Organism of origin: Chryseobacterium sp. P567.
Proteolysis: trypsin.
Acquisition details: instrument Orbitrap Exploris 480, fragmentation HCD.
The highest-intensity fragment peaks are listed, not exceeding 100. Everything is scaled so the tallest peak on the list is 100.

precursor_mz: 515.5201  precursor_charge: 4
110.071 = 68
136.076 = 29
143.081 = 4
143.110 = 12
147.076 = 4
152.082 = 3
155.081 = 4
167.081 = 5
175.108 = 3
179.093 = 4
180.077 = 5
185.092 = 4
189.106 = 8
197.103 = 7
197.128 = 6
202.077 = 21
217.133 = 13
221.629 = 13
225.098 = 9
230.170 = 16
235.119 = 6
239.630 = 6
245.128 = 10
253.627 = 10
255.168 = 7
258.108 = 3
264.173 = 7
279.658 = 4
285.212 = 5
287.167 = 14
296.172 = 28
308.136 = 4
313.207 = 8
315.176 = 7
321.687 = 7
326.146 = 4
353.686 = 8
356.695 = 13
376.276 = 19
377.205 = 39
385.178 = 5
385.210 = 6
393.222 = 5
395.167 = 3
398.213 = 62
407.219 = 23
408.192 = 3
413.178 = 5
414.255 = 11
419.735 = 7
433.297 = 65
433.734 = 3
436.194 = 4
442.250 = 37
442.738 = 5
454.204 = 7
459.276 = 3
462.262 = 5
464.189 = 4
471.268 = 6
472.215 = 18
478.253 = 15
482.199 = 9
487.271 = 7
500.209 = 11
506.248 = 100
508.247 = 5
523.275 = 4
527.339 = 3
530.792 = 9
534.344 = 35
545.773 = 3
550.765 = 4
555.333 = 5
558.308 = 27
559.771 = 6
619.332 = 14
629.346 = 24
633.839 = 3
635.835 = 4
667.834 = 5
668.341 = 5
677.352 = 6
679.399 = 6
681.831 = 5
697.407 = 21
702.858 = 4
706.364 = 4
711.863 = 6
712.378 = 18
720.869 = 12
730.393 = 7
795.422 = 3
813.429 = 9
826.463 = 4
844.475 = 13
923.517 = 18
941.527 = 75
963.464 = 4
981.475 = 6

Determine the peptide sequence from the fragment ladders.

Taking the precursor at m/z 515.5201 with its charge of 4+, we get a neutral mass of 2058.051 Da.

y series, C-terminal residue first, counted from water plus a proton (19.018):
y1 376.276: +357.258 = K(+229.16)
y2 433.297: +57.021 = G
y3 534.344: +101.047 = T
y4 697.407: +163.063 = Y
y5 844.475: +147.068 = F
y6 941.527: +97.052 = P
Mass difference, last y ion to MH+: 1117.53 = unidentified residues

The b series is read from the N-terminus and starts from a proton (1.007):
b1 377.205: +376.198 = M(+15.99) with the terminal +229.16
b2 506.248: +129.043 = E
b3 619.332: +113.084 = L/I
b4 706.364: +87.032 = S
b? 981.475: +275.111 = possibly F + Q, or M(+15.99) + Q (order not shown)

The complement of y 941.527 lies 137.06 from b 981.475: H

Sequence with mass gaps: (tmt)-M(ox)ELS[gap 275.111]HPFYTGK(tmt). I and L are not distinguished.

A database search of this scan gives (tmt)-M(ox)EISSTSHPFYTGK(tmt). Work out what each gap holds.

STS accounts for the 275.111 gap (calc. 275.112).
Its calculated mass is 2058.050 Da, and the precursor gives 2058.051.

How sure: 99%
Fragment assignments: 506.248 [b2], 941.527 [y6], 110.071 [Imm-H], 433.297 [y2], 377.205 [b1], 442.250 [b2-64], 534.344 [y3], 136.076 [Imm-Y], 697.407 [y4], 376.276 [y1], 923.517 [y6-18], 230.170 [whole tag], 478.253 [a2], 619.332 [b3], 844.475 [y5], 217.133 [internal-PF-28], 720.869 [y11^2], 245.128 [internal-PF], 225.098 [internal-SH], 530.792 [y7-18^2], 197.103 [internal-SH-28], 471.268 [y6^2], 679.399 [y4-18], 711.863 [y11-18^2], 559.771 [b8^2], 677.352 [y10^2], 981.475 [b7], 235.119 [internal-HP], 555.333 [b3-64], 681.831 [b10^2], 462.262 [y6-18^2], 413.178 [internal-STSH], 326.146 [internal-TSH], 826.463 [y5-18], 706.364 [b4], 963.464 [b7-18], 550.765 [b8-18^2], 308.136 [internal-TSH-18], 633.839 [y9^2], 408.192 [internal-PFY]